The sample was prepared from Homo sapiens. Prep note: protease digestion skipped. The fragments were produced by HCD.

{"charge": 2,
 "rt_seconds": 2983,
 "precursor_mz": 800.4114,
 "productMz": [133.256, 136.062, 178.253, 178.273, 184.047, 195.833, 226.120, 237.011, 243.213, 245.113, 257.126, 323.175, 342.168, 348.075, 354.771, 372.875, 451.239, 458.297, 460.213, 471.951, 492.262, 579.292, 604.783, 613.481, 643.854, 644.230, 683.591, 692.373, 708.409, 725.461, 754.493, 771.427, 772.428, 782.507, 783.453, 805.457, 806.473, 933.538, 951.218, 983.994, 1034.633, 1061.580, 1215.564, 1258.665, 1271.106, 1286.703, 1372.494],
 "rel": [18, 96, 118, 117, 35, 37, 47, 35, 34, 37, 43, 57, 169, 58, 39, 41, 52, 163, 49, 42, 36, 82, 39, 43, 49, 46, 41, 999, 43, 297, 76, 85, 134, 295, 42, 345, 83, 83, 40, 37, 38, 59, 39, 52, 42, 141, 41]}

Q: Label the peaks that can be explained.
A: 245.113 y2, 342.168 y3, 708.409 y6, 805.457 y7, 933.538 y8, 1061.580 y9, 1286.703 y11, 643.854 y11²⁺, 692.373 y12²⁺, 1258.665 b11, 226.120 internal PQ, 257.126 internal QQ, 323.175 internal PPQ, 579.292 internal PPQQQ

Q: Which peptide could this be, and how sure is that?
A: {"ESPPQQQPPRLPPE": "99%"}

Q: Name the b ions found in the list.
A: b11.

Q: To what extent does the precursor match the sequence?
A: Compared with the calculated m/z (800.4099), the error amounts to +1.9 ppm.

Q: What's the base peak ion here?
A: m/z 692.373 represents y12²⁺, namely the last 12 residues (PPQQQPPRLPPE), charge 2+.